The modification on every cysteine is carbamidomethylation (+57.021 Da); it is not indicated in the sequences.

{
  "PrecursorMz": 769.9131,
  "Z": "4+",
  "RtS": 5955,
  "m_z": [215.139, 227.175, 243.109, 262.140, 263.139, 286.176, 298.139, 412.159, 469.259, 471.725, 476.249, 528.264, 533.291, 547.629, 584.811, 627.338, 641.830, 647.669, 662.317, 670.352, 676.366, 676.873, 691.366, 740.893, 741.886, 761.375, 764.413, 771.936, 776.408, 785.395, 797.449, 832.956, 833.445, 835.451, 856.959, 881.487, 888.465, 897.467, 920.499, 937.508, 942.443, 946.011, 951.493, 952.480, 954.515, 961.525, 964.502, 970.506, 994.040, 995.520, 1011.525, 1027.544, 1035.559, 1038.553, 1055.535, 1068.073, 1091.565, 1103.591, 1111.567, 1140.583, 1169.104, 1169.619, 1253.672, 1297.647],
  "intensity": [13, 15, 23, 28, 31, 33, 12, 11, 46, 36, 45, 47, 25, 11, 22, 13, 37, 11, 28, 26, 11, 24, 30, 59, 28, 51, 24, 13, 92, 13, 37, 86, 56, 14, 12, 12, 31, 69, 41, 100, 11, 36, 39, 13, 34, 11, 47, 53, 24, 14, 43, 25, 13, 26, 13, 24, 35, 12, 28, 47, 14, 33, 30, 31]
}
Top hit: (carb)-ELLNVKMALDIEIATYRKLLEGEESR
Chance of being right: 90%
PTMs: carbamylation on the N-terminus; Chemical formula: C134H226N36O44S; Mass error: -1.3 ppm; Explained intensity: 25%; Organism: Homo sapiens
Assignments:
- internal IAT, 286.176
- y12 2+, 740.893
- y13 2+, 776.408
- y14 2+, 832.956
- y15-H2O 2+, 888.465
- y15 2+, 897.467
- y17 2+, 1011.525
- b9-NH3, 1038.553
- y18 2+, 1068.073
- y19 2+, 1103.591
- y20 2+, 1169.104

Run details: The biological material was derived from Homo sapiens. Sample conditions: material: lung tissue; clinical group: adjacent non-malignant lung tissue; method: nanoLC-MS/MS, Q Exactive Plus, data-dependent, label-free. The data were collected using HCD fragmentation.